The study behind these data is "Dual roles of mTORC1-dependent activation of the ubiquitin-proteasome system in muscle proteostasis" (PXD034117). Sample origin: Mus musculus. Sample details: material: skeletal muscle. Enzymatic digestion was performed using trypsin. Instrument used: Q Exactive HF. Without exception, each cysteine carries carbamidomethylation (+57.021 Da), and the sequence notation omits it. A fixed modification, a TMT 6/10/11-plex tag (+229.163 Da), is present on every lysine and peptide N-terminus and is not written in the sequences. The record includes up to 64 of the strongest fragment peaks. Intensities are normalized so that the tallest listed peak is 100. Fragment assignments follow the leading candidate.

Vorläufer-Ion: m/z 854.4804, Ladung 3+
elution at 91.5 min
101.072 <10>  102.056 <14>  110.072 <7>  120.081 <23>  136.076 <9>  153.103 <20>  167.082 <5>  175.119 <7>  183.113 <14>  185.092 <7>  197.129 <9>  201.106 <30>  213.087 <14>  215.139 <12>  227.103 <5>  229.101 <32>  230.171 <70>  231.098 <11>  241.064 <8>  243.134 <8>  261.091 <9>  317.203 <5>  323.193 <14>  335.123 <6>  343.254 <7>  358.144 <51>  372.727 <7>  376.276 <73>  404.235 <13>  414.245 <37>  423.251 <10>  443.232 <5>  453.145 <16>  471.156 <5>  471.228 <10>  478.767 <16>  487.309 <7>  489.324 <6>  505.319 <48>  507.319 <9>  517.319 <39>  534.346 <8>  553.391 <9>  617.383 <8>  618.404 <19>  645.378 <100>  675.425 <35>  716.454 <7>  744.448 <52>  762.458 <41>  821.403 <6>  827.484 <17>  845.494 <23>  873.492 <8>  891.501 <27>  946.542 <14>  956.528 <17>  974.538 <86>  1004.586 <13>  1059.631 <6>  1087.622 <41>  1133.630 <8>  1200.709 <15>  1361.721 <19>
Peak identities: 376.28 -> y1 +K, 505.32 -> y2 +E, 618.40 -> y3 +L, 675.43 -> y4 +G, 762.46 -> y5 +S, 891.50 -> y6 +E, 1004.59 -> y7 +I, 1133.63 -> y8 +E, 1361.72 -> y10 +PM, 317.20 -> b1 +S, 404.24 -> b2 +S, 517.32 -> b3 +L, 645.38 -> b4 +Q, 744.45 -> b5 +V, 845.49 -> b6 +T, 974.54 -> b7 +E, 1087.62 -> b8 +L, 1200.71 -> b9 +L, 487.31 -> y2-H2O, 372.73 -> y5-H2O^2, 873.49 -> y6-H2O, 827.48 -> b6-H2O, 956.53 -> b7-H2O, 489.32 -> a3, 617.38 -> a4, 716.45 -> a5, 946.54 -> a7, 1059.63 -> a8, 201.11 -> internal-PM-CO, 213.09 -> internal-TE-H2O, 215.14 -> internal-EL-CO, 229.10 -> internal-PM, 231.10 -> internal-TE, 243.13 -> internal-EL, 261.09 -> internal-ME, 358.14 -> internal-PME, 471.23 -> internal-LPME, 101.07 -> immonium Q, 102.06 -> immonium E, 230.17 -> cleaved tag
Leading candidate: SSLQVTELLPMEIESGLEK
Estimated confidence: almost certain
Mods: only the fixed ones
Chemical formula: C107[13C]8H195N23[15N]2O37S
Calculated monoisotopic mass: 2560.4076 Da
Error: +4.6 ppm
Protein match: Complex I assembly factor TIMMDC1, mitochondrial (Timmdc1, Q8BUY5)
Protein positions: 238-256
Precursor neutral mass: 2560.419 Da
Order not fixed by the main ion series: P10-M11